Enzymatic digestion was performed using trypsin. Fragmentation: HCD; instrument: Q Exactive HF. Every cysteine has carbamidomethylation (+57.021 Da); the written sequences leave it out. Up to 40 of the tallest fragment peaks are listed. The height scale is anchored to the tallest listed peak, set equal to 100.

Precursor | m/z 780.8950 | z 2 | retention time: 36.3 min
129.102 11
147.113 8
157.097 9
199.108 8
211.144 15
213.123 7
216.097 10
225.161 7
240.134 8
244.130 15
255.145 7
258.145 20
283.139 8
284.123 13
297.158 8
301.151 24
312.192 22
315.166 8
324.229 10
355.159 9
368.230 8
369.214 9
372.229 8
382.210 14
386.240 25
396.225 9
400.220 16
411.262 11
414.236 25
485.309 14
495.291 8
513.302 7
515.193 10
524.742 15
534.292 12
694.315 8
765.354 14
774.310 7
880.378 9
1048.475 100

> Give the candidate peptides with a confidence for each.
  VGLSGVPADACSTAQK (firm, 99%)

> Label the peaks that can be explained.
- 129.10: a2
- 147.11: y1
- 157.10: b2
- 244.13: int. SGV
- 258.15: y2-NH3
- 283.14: int. TAQ-H2O
- 284.12: int. PAD
- 301.15: int. TAQ
- 315.17: int. GLSG
- 355.16: int. PADA
- 386.24: a5
- 396.23: b5-H2O
- 414.24: b5
- 485.31: a6
- 495.29: b6-H2O
- 513.30: b6
- 515.19: int. PADAC
- 524.74: y10++
- 534.29: y5
- 694.32: y6
- 765.35: y7
- 880.38: y8
- 1048.48: y10

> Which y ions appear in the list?
y1, y5, y6, y7, y8 and y10.

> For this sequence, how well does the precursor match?
From the calculated m/z, 780.8880, an error of +9.0 ppm follows.

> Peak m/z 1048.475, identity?
m/z 1048.475 is assigned as y10, that is, the last 10 residues (PADACSTAQK), charge 1+.

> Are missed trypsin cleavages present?
It has none.